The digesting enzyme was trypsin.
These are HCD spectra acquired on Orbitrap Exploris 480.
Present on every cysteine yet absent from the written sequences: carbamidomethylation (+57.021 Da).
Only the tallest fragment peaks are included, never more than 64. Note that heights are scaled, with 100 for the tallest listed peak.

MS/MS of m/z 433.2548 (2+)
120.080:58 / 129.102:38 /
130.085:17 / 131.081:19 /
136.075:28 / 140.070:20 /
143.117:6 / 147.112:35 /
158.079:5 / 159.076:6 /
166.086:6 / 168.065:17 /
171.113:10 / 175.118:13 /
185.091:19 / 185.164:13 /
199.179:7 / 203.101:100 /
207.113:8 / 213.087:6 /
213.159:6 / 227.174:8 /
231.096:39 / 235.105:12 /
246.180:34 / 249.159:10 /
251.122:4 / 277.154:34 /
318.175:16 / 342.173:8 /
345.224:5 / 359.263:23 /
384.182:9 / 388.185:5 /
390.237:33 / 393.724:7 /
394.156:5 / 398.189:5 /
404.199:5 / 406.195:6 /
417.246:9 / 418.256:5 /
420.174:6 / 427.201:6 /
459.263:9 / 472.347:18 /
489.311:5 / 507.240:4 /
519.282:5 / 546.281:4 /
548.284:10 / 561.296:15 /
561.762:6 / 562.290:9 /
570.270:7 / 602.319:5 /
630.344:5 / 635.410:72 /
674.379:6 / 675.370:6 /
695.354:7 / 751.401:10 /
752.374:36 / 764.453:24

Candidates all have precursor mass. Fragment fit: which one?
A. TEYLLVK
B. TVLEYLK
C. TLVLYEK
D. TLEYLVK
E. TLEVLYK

The answer is A, TEYLLVK.

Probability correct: 99%
Fragment annotation: 203.101 (a2), 635.410 (y5), 231.096 (b2), 129.102 (y1-H2O), 147.112 (y1), 277.154 (internal-YL), 246.180 (y2), 390.237 (internal-YLL), 136.075 (imm Y), 764.453 (y6), 359.263 (y3), 472.347 (y4), 130.085 (y1-NH3), 185.164 (internal-LV-CO), 249.159 (internal-YL-CO), 227.174 (internal-LL), 199.179 (internal-LL-CO), 406.195 (internal-EYL), 213.159 (internal-LV), 213.087 (b2-H2O), 394.156 (b3), 602.319 (b5-H2O), 388.185 (internal-EYL-H2O), 519.282 (internal-EYLL), 507.240 (b4)